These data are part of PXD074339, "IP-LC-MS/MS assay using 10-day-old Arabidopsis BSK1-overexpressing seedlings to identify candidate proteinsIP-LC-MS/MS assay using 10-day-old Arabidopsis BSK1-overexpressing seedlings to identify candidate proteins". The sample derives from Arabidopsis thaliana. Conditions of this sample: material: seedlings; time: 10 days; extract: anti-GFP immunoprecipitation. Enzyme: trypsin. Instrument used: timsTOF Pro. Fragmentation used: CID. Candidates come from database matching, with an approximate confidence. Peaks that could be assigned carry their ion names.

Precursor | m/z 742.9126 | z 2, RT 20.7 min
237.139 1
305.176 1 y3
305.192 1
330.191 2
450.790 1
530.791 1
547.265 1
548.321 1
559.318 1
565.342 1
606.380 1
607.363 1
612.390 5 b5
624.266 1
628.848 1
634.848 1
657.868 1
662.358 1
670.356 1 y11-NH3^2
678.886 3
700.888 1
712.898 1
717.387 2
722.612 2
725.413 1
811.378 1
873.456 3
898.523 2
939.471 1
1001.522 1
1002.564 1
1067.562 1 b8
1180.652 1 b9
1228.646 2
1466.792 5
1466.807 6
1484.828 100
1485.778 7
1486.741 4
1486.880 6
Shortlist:
  KKNLQYYEISAK 0.90
Mods: none; Monoisotopic mass: 1483.8035 Da; Explained intensity: 6%; Cleavages seen: 3 of 11